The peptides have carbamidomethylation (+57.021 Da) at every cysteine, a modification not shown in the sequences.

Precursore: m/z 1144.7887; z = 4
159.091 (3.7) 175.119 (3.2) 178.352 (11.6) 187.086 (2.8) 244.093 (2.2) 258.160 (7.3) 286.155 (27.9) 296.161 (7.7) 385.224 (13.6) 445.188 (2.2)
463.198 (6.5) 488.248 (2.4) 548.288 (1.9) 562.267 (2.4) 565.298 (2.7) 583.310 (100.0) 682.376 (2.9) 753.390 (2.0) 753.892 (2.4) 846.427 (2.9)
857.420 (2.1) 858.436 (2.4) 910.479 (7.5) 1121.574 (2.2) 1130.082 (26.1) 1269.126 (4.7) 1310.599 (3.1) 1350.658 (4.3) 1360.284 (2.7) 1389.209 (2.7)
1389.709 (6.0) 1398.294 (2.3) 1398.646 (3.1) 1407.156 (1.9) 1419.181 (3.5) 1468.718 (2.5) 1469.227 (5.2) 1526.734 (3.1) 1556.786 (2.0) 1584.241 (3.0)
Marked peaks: 175.119: y(1) +R, 488.248: y(4) +PSE, 753.390: y(13)^2, 846.427: y(14)^2 +W, 910.479: y(15)^2 +K, 1130.082: y(19)^2, 1269.126: y(21)^2 +YD, 1350.658: y(22)^2 +Y, 1419.181: y(23)^2 +H, 1468.718: y(24)^2 +V, 1310.599: y(33)^3, 286.155: b(2) +VW, 385.224: b(3) +V, 1121.574: y(19)-NH3^2, 258.160: a(2), 548.288: WVVY internal, 159.091: immonium W, 753.892: y(13)^2 isotope, 1469.227: y(24)^2 isotope
Best candidate: VWVVYGFNGCEVDDVHYYDPVQDKWTQVETFGVRPSER
Conf.: 0.90
Could also be: none close
Chemical formula: C208H295N53O63S
Backbone bonds with an ion: 13 of 37
Observed mass: 4575.126 Da
Residues the ladder does not order: V1-W2, V4-Y5, G6-D14, Y18-D19, P20-D23, T26-R34, P35-E37

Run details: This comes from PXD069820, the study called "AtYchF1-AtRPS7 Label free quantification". Species sampled: Arabidopsis thaliana. Sample conditions: material: whole seedlings; time: 11 days old. Peptides were generated by digestion with trypsin. Which instrument and fragmentation? Orbitrap Fusion Lumos and HCD.